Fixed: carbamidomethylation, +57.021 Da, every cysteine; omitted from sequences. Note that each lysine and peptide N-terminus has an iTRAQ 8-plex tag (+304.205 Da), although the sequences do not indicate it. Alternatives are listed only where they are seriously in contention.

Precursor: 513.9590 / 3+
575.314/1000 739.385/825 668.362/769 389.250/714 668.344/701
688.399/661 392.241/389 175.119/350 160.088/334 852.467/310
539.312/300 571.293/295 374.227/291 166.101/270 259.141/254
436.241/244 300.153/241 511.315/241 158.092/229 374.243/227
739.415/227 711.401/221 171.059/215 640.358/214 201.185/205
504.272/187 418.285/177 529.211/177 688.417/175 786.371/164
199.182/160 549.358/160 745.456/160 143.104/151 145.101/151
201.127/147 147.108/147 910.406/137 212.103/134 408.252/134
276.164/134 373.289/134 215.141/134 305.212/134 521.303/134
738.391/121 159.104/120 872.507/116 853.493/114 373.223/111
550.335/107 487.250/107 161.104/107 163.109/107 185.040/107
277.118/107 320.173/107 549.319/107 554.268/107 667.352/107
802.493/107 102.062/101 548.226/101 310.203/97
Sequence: SFEALLADLTR - 99%
Mods: only the fixed ones
Explained intensity: 50%
Bonds covered: 10 of 10
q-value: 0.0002
From protein: Serine/threonine-protein kinase DCLK1 (Dclk1, Q9JLM8)
Protein positions: 83-93
Organism: Mus musculus
Neutral mass: 1538.855 Da
Order not shown by the fragments: none
Ions assigned: 158.092 -> y1-NH3, 175.119 -> y1, 259.141 -> y2-NH3, 276.164 -> y2, 277.118 -> FE internal, 300.153 -> LAD internal, 305.212 -> tag ion, 389.250 -> y3, 392.241 -> b1, 487.250 -> y4-NH3, 504.272 -> y4, 511.315 -> a2, 521.303 -> b2-H2O, 539.312 -> b2, 575.314 -> y5, 640.358 -> a3, 668.362 -> b3, 688.399 -> y6, 739.385 -> b4, 852.467 -> b5, 872.507 -> y8

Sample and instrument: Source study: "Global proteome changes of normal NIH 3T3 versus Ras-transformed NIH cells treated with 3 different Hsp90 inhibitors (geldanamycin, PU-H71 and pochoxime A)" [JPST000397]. The sample was taken from Mus musculus. The sample: material: cultured fibroblast cells; time: 24 h treatment; medium: DMEM with 10% fetal bovine serum; mixed in run: normal NIH-3T3 and Ras-transformed NIH-3T3 cells treated with vehicle (DMSO), geldanamycin, PU-H71 or pochoxime A. Proteolytic enzyme: trypsin. The instrument used was TripleTOF 5600.